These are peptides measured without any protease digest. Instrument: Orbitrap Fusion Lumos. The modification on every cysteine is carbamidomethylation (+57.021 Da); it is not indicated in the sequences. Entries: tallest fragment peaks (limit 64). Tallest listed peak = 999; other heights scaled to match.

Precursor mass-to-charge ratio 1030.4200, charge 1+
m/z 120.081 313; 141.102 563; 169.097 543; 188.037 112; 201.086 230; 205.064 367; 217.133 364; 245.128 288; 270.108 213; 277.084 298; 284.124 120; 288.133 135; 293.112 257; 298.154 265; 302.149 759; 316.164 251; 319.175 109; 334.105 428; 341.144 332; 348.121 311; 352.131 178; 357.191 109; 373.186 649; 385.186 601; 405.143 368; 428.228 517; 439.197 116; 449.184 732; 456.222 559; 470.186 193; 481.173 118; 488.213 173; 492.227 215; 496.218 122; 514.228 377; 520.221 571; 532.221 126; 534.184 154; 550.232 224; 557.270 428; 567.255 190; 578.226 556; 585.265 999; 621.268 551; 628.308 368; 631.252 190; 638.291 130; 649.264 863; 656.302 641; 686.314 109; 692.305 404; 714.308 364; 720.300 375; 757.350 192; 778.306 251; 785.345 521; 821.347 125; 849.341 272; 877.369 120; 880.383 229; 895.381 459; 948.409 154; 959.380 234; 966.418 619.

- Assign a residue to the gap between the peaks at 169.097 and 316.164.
  The distance between the peaks is 147.067, which fits the residue mass of phenylalanine (F), 147.068.

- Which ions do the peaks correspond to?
  959.380 -> y8, 169.097 -> b2, 316.164 -> b3, 373.186 -> b4, 520.221 -> b5, 649.264 -> b6, 720.300 -> b7, 849.341 -> b8, 293.112 -> y2-H2O, 895.381 -> y8-CH4SO, 456.222 -> b5-CH4SO, 585.265 -> b6-CH4SO, 631.252 -> b6-H2O, 656.302 -> b7-CH4SO, 785.345 -> b8-CH4SO, 141.102 -> a2, 492.227 -> a5, 621.268 -> a6, 692.305 -> a7, 821.347 -> a8, 966.418 -> precursor-CH4SO, 302.149 -> PFG internal, 334.105 -> GM[+15.9949]E internal, 348.121 -> M[+15.9949]EA internal, 352.131 -> FGM[+15.9949] internal, 405.143 -> GM[+15.9949]EA internal, 449.184 -> PFGM[+15.9949] internal, 481.173 -> FGM[+15.9949]E internal, 578.226 -> PFGM[+15.9949]E internal, 120.081 -> immonium F

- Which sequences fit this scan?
  APFGM[+15.9949]EAEY
Assignment confidence: confident

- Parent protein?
  Methylsterol monooxygenase 1 (MSMO1, Q15800, Homo sapiens), residues 178 to 186.